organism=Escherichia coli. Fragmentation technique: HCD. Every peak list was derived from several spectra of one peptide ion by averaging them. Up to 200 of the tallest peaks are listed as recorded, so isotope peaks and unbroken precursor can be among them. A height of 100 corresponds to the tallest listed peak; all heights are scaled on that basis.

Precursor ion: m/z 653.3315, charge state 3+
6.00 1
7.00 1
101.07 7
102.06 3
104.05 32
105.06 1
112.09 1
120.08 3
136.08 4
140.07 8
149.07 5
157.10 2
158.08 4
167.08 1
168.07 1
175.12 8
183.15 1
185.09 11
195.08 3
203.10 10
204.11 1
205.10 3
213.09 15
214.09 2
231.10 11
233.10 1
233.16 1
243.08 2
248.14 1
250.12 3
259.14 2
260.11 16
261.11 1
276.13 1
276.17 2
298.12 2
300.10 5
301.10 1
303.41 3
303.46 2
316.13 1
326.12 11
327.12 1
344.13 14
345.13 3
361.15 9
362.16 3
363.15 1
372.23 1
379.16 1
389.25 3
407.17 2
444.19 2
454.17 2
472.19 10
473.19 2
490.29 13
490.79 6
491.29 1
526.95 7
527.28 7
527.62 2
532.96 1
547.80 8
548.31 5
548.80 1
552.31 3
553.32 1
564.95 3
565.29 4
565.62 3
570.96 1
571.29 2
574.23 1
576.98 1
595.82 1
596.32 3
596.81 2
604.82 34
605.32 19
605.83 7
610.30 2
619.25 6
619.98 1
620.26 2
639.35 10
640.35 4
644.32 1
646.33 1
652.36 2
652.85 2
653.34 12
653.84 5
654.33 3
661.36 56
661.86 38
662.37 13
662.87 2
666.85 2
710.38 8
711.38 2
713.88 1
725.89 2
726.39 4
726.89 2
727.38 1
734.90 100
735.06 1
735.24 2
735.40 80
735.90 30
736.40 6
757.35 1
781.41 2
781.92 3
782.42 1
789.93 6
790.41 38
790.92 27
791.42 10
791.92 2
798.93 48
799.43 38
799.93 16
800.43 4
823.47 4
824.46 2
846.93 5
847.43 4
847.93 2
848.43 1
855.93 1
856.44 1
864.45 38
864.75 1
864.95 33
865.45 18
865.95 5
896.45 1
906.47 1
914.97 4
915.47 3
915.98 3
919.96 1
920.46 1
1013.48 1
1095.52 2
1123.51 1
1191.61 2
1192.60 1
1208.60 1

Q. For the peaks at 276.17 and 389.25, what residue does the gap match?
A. A gap of 113.08 fits leucine or isoleucine (L/I), residue mass 113.08.

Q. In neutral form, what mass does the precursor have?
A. 1956.973 Da, calculated as (m/z − 1.00728) × 3.

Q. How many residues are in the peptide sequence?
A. 16 residues in total.

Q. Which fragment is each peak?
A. y1+ at 175.12 | y2+ at 276.17 | y3+ at 389.25 | y4+ at 552.31 | y5+ at 639.35 | y6+ at 710.38 | y7+ at 823.47 | y8++ at 490.29 | y9++ at 547.80 | y10++ at 604.82 | y11++ at 661.36 | y12++ at 734.90 | y13++ at 798.93 | y13+++ at 532.96 | y14++ at 864.45 | y15++ at 914.97 | b2+ at 231.10 | y2-NH3+ at 259.14 | y3-NH3+ at 372.23 | y10-NH3+ at 1191.61 | y10-H2O++ at 595.82 | y12-H2O++ at 725.89 | y12-NH3++ at 726.39 | y13-H2O++ at 789.93 | y13-NH3++ at 790.41 | y14-NH3++ at 855.93 | b2-H2O+ at 213.09 | b3-H2O+ at 344.13 | b4-H2O+ at 472.19 | b5-H2O+ at 619.25 | a1+ at 102.06 | a2+ at 203.10 | prec+++ at 653.34 | TM-CO internal at 205.10 | TM internal at 233.10 | QF-CO internal at 248.14 | MQ internal at 260.11 | QF internal at 276.13 | TMQ internal at 361.15 | MQF internal at 407.17 | Imm-Q at 101.07 | Imm-M at 104.05 | Imm-R-NH3 at 112.09 | Imm-F at 120.08 | Imm-Y at 136.08 | Imm-M 13C at 105.06 | a2+ 13C at 204.11 | b2-H2O+ 13C at 214.09 | MQ internal 13C at 261.11 | b3-H2O+ 13C at 345.13 | TMQ internal 13C at 362.16 | TMQ internal 13C2 at 363.15 | b4-H2O+ 13C at 473.19 | y8++ 13C at 490.79 | y8++ 13C2 at 491.29 | y9++ 13C at 548.31 | y9++ 13C2 at 548.80 | y4+ 13C at 553.32 | y10++ 13C at 605.32 | y10++ 13C2 at 605.83 | b5-H2O+ 13C at 620.26 | y5+ 13C at 640.35 | y11++ 13C at 661.86 | y11++ 13C2 at 662.37 | y11++ 13C3 at 662.87 | y6+ 13C at 711.38 | y12-NH3++ 13C at 726.89 | y12++ 13C at 735.40 | y12++ 13C2 at 735.90 | y12++ 13C3 at 736.40 | y13-NH3++ 13C at 790.92 | y13-NH3++ 13C2 at 791.42 | y13-NH3++ 13C3 at 791.92 | y13++ 13C at 799.43 | y13++ 13C2 at 799.93 | y13++ 13C3 at 800.43 | y7+ 13C at 824.46 | y14-NH3++ 13C at 856.44 | y14++ 13C at 864.95 | y14++ 13C2 at 865.45 | y14++ 13C3 at 865.95 | y15++ 13C at 915.47 | y15++ 13C2 at 915.98 | y10-NH3+ 13C at 1192.60

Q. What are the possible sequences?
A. ETMQFLNDRLASYLTR
Certainty: 0.99
Other candidates: none